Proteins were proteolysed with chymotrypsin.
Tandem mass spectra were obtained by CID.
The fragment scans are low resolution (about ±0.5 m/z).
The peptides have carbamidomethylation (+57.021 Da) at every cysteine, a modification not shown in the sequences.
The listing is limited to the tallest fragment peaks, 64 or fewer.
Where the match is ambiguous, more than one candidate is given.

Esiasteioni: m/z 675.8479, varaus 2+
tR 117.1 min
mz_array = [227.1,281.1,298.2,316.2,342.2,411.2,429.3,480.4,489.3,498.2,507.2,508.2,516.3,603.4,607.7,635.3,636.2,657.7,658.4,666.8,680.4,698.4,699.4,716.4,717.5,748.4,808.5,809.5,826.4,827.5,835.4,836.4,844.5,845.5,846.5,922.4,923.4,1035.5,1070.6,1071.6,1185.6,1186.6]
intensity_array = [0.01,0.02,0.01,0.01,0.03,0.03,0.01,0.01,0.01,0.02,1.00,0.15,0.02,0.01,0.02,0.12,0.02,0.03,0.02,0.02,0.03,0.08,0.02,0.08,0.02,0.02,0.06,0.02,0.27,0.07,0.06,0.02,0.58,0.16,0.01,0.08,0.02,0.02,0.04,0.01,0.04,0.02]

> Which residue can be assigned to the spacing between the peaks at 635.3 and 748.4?
The interval measures 113.1 and matches leucine or isoleucine (L/I), residue mass 113.1.

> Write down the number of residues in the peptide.
Peptide length = 12 residues.

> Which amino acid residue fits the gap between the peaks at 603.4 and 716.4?
Measured gap 113.0 versus residue mass 113.1: a match to leucine or isoleucine (L/I).

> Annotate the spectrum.
281.1 [y2 +DF], 507.2 [y4 +PE], 635.3 [y5 +Q], 748.4 [y6 +L], 835.4 [y7 +S], 922.4 [y8 +S], 1035.5 [y9 +I], 316.2 [b3 +TLT], 516.3 [b5 +IS], 603.4 [b6 +S], 716.4 [b7 +L], 844.5 [b8 +Q], 1070.6 [b10 +PE], 1185.6 [b11 +D], 298.2 [b3-H2O], 411.2 [b4-H2O], 498.2 [b5-H2O], 698.4 [b7-H2O], 826.4 [b8-H2O], 666.8 [p-H2O 2+], 508.2 [y4 isotope], 636.2 [y5 isotope], 699.4 [b7-H2O isotope], 717.5 [b7 isotope], 836.4 [y7 isotope], 845.5 [b8 isotope], 923.4 [y8 isotope], 1071.6 [b10 isotope], 1186.6 [b11 isotope]

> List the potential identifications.
TLTISSLQPEDF (strong)

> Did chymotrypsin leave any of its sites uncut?
Missed cleavages: 2; C-terminal to L2 and L7.